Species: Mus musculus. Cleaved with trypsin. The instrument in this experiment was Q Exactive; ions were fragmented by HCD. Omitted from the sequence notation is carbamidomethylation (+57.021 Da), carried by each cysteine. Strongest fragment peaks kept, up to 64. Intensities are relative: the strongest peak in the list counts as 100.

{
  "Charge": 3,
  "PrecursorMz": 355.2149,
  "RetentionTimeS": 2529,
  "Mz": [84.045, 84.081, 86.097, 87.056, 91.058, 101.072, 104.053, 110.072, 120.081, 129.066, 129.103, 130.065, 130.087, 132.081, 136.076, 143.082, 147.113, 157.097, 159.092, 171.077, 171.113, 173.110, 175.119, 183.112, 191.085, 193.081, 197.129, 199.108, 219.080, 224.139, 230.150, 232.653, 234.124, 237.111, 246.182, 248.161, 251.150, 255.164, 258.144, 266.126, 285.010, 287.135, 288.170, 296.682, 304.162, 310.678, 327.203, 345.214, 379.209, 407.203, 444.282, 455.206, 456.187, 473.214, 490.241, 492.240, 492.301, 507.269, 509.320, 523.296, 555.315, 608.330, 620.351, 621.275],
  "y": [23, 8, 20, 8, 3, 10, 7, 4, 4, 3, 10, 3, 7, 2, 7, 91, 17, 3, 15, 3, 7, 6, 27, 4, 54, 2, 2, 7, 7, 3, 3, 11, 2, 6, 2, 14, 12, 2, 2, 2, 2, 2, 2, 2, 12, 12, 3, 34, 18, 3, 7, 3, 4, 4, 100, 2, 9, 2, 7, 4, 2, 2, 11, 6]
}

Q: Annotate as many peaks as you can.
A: y1 = 147.113 | y2 = 248.161 | y3 = 345.214 | y3^2 = 173.110 | y4 = 444.282 | b2 = 251.150 | b3 = 379.209 | b5 = 620.351 | b5^2 = 310.678 | y1-H2O = 129.103 | y1-NH3 = 130.087 | y2-H2O = 230.150 | y3-H2O = 327.203 | y5-NH3 = 555.315 | int HQLQ = 507.269 | imm. Q-NH3 = 84.045 | imm. K-NH3 = 84.081 | imm. L/I = 86.097 | imm. Q = 101.072 | imm. H = 110.072

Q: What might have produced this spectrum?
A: LHQLQVPTK
Reliability: 0.99
Could also be: -

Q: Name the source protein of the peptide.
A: Probable rRNA-processing protein EBP2 (Ebna1bp2, Q9D903), residues 123 to 131.